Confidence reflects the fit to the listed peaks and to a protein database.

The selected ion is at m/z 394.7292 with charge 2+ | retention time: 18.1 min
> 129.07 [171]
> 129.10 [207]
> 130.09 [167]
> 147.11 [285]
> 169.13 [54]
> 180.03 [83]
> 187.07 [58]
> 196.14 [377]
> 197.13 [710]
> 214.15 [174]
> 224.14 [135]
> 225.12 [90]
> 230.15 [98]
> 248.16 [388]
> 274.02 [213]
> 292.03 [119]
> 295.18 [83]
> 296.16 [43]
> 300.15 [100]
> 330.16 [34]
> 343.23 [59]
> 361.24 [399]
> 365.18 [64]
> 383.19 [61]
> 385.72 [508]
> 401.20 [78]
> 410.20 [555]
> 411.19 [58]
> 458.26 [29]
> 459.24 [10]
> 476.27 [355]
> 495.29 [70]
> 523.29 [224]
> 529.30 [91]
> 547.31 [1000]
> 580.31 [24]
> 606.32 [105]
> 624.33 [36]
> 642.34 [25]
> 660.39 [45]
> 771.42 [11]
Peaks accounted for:
147.11: y1
248.16: y2
361.24: y3
476.27: y4
547.31: y5
660.39: y6
642.34: b6
129.10: y1-H2O
130.09: y1-NH3
230.15: y2-H2O
343.23: y3-H2O
458.26: y4-H2O
459.24: y4-NH3
529.30: y5-H2O
224.14: b2-H2O
225.12: b2-NH3
295.18: b3-H2O
296.16: b3-NH3
410.20: b4-H2O
411.19: b4-NH3
523.29: b5-H2O
624.33: b6-H2O
214.15: a2
385.72: precursor-H2O^2
187.07: internal-AD
300.15: internal-IAD
330.16: internal-DLT
401.20: internal-ADLT
Best candidate: QIADLTK (99%)
Mods: none
Molecular formula: C34H61N9O12
Calculated mass: 787.4440 Da
Precursor mass error: -0.2 ppm
Intensity explained: 72%
Cleavages seen: 6 of 6
Precursor neutral mass: 787.444 Da

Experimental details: Source species: Spironucleus salmonicida. Conditions of this sample: extract: native anti-HA co-immunoprecipitation eluate. Digestion of the proteins employed trypsin. Spectra were acquired on Orbitrap Fusion Lumos.